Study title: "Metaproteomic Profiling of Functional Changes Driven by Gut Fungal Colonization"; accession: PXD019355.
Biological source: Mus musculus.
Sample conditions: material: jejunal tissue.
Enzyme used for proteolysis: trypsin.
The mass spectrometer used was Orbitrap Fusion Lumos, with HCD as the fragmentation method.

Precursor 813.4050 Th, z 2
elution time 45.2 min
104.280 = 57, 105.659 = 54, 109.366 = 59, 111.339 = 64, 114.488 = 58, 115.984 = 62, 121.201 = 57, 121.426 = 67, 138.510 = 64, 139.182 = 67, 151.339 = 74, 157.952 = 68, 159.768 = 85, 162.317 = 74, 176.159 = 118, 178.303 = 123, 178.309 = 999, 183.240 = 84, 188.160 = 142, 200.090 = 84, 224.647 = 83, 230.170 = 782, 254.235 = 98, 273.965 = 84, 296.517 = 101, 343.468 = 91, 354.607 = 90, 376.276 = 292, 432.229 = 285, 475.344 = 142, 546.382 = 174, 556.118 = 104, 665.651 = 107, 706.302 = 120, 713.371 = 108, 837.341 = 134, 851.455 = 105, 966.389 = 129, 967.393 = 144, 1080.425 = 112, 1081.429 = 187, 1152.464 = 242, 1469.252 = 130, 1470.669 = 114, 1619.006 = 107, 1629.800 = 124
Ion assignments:
- whole tag, 230.170
- y1, 376.276
- b2, 432.229
- y2, 475.344
- y3, 546.382
- b4, 706.302
- b5, 837.341
- b6, 966.389
- b6 iso1, 967.393
- b7, 1080.425
First choice: (tmt)-SDC(cam)NMENAVK(tmt)
Posterior probability: 99%
PTMs: a TMT 6/10/11-plex tag on the N-terminus, carbamidomethylation on C3 and a TMT 6/10/11-plex tag on K10
Precursor error: -0.0 ppm
Share of listed intensity explained: 35%
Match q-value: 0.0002
Source protein: 4-trimethylaminobutyraldehyde dehydrogenase (Aldh9a1, Q9JLJ2)
Protein's organism: Mus musculus
Observed mass: 1624.795 Da
Residues the ladder does not order: S1-D2, C3-N4